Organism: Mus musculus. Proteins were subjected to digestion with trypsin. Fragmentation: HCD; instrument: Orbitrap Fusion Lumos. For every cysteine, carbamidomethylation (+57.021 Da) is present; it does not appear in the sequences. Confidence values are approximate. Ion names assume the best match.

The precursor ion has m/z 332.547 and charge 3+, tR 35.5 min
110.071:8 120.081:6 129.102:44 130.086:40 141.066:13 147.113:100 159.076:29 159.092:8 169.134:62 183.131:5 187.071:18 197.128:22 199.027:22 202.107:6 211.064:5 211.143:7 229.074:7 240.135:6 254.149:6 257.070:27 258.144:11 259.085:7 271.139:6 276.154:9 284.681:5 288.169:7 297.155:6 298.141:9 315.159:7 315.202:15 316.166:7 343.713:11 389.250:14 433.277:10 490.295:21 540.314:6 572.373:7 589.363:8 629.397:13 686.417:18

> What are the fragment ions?
- 147.113: y1
- 389.250: y2
- 490.295: y3
- 589.363: y4
- 686.417: y5
- 343.713: y5^2
- 211.143: b2
- 129.102: y1-H2O
- 130.086: y1-NH3
- 540.314: internal-PVTK(+114.04)

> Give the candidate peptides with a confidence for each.
IPVPVTK(+114.04)K (confident, 99%)

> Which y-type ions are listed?
y1, y2, y3, y4 and y5.

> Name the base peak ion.
At m/z 147.113: y1, corresponding to the last residue (K), charge 1+.

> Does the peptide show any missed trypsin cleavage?
Zero missed sites.